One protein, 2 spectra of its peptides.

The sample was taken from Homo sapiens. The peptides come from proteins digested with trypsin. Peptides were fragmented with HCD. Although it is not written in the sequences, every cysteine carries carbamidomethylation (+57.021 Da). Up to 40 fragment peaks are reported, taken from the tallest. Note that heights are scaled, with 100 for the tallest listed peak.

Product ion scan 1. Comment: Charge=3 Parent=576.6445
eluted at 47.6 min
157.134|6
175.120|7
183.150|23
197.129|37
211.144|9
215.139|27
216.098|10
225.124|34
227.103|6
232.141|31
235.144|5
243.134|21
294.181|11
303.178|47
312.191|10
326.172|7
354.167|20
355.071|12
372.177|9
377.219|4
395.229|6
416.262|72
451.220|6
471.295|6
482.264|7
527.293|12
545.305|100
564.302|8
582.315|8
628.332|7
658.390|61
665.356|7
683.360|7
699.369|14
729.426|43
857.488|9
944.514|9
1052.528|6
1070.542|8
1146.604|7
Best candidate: ELEPITTSQALQ[+0.9840]IAGR
Confidence: confident, 99%
Ions assigned: 175.120 is y1, 183.150 is internal PI-CO, 211.144 is internal PI, 215.139 is a2, 216.098 is internal SQ, 225.124 is b2-H2O, 227.103 is internal EP, 232.141 is y2, 243.134 is b2, 294.181 is internal PIT-H2O, 303.178 is y3, 312.191 is internal PIT, 354.167 is b3-H2O, 372.177 is b3, 416.262 is y4, 451.220 is b4-H2O, 545.305 is y5, 564.302 is b5-H2O, 582.315 is b5, 628.332 is internal PITTSQ, 658.390 is y6, 665.356 is b6-H2O, 683.360 is b6, 729.426 is y7, 857.488 is y8, 944.514 is y9, 1052.528 is b10-H2O, 1070.542 is b10, 1146.604 is y11

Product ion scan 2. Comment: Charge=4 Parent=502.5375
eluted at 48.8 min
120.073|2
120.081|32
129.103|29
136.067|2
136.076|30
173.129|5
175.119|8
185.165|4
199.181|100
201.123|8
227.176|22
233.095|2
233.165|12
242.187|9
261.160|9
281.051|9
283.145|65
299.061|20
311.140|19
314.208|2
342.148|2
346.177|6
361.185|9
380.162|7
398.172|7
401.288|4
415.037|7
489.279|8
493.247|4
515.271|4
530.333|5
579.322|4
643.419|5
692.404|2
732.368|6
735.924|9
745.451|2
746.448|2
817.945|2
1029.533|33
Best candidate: IIFYSLIKPSINEKGER
Confidence: confident, 99%
Ions assigned: 120.081 is immonium F, 136.076 is immonium Y, 173.129 is internal SL-CO, 175.119 is y1, 199.181 is a2, 201.123 is internal SL, 227.176 is b2, 233.165 is internal IF-CO, 242.187 is internal IK, 261.160 is internal IF, 283.145 is internal FY-CO, 311.140 is internal FY, 314.208 is internal SLI, 361.185 is y3, 380.162 is internal FYS-H2O, 398.172 is internal FYS, 489.279 is y4, 515.271 is y9²⁺, 579.322 is y10²⁺, 692.404 is y12²⁺, 732.368 is y6, 735.924 is y13²⁺, 1029.533 is y9

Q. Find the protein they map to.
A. ATP-dependent RNA helicase SUPV3L1, mitochondrial (SUPV3L1, Q8IYB8).

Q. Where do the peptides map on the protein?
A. IIFYSLIKPSINEKGER (438-454), ELEPITTSQALQIAGR (455-470).

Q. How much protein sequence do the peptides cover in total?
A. The protein has 786 residues and they cover 33 of them (4%).